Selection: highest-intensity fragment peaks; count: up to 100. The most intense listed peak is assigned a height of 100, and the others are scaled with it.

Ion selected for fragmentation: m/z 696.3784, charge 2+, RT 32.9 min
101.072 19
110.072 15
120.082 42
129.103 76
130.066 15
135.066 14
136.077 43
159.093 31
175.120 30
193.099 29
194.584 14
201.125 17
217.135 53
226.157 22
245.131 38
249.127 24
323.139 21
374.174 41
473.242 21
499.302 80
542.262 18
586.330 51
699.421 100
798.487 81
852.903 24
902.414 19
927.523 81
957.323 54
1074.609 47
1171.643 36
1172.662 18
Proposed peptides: {"GYPFEVSIPVGAR": "90%"}
PTMs: none | Chemical formula: C65H98N16O18 | Theoretical neutral mass: 1390.7245 Da | Mass error: +12.7 ppm | Share of listed intensity explained: 67% | Bonds covered: 7 of 12 | Protein: mRNA-degrading endonuclease (C3Y92_20660, A0A4P6HU22) | Precursor neutral mass: 1390.742 Da
Peak assignments: 699.421 -> y7; 927.523 -> y9; 798.487 -> y8; 499.302 -> y5; 217.135 -> int PF-CO; 586.330 -> y11++; 1074.609 -> y10; 136.077 -> imm(Y); 120.082 -> imm(F); 374.174 -> int PFE; 245.131 -> int PF; 1171.643 -> y11; 175.120 -> y1; 193.099 -> a2; 473.242 -> int PFEV; 201.125 -> int SI

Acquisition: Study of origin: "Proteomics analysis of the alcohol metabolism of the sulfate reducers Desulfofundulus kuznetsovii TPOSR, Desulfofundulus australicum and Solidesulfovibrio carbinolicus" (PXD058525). The sample: material: cells; genotype: wild type; treatment: electron donor: ethanol; dose: 20 mM; medium: sulfate basal medium with cobalt and vitamin B12; time: mid-exponential phase. The protease here was trypsin. Instrument: Orbitrap Exploris 480; fragmentation: HCD.